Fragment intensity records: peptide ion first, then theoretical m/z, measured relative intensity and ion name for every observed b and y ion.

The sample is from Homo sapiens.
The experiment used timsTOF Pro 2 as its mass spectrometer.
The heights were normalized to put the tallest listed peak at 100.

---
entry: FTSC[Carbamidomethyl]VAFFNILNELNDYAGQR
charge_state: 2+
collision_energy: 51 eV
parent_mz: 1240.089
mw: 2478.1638
mz_array: [360.199, 595.254, 666.292, 709.326, 813.360, 823.369, 960.428, 1065.496, 1074.471, 1179.539, 1187.555, 1300.639]
intensity_array: [100, 92, 40, 9, 58, 56, 43, 69, 45, 51, 31, 21]
assignment: ["y3+", "b5+", "b6+", "y6+", "b7+", "y7+", "b8+", "y9+", "b9+", "y10+", "b10+", "b11+"]

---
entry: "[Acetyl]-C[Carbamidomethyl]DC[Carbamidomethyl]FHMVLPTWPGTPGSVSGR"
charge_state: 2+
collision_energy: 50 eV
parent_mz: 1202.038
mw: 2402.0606
mz_array: [659.347, 760.395, 762.233, 817.416, 893.274, 914.469, 992.342, 1105.426, 1201.596, 1202.479, 1298.649, 1411.733, 1586.659]
intensity_array: [64, 62, 99, 47, 100, 59, 32, 29, 78, 36, 94, 77, 9]
assignment: ["y7+", "y8+", "b5+", "y9+", "b6+", "y10+", "b7+", "b8+", "y12+", "b9+", "y13+", "y14+", "b12+"]

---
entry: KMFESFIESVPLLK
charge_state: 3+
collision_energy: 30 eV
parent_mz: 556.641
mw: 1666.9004
mz_array: [235.670, 260.197, 373.281, 407.211, 470.334, 536.254, 569.402, 623.286, 656.434, 770.354, 785.477, 883.438, 898.561, 1012.481, 1099.513, 1132.661]
intensity_array: [60, 60, 35, 30, 23, 63, 36, 23, 100, 45, 73, 76, 27, 22, 22, 24]
assignment: ["y4++", "y2+", "y3+", "b3+", "y4+", "b4+", "y5+", "b5+", "y6+", "b6+", "y7+", "b7+", "y8+", "b8+", "b9+", "y10+"]

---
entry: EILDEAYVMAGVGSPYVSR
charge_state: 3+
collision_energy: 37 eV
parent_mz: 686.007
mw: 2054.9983
mz_array: [262.151, 311.171, 354.687, 356.218, 361.219, 383.198, 471.245, 496.762, 524.283, 562.282, 600.288, 621.336, 671.325, 708.367, 765.389, 834.388, 864.457, 921.479, 933.456, 992.516, 1064.497, 1123.556, 1135.534, 1192.555, 1222.625, 1385.688]
intensity_array: [19, 12, 12, 5, 11, 12, 7, 10, 5, 12, 7, 39, 15, 33, 100, 22, 16, 35, 18, 16, 7, 11, 10, 1, 5, 1]
assignment: ["y2+", "y5++", "y6++", "b3+", "y3+", "y7++", "b4+", "y10++", "y4+", "y11++", "b5+", "y5+", "b6+", "y6+", "y7+", "b7+", "y8+", "y9+", "b8+", "y10+", "b9+", "y11+", "b10+", "b11+", "y12+", "y13+"]

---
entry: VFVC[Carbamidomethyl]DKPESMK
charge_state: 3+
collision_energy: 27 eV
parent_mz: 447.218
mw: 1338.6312
mz_array: [497.720, 547.254, 591.281, 620.789, 719.376, 834.403, 994.433]
intensity_array: [82, 100, 46, 58, 49, 33, 23]
assignment: ["y8++", "y9++", "y5+", "y10++", "y6+", "y7+", "y8+"]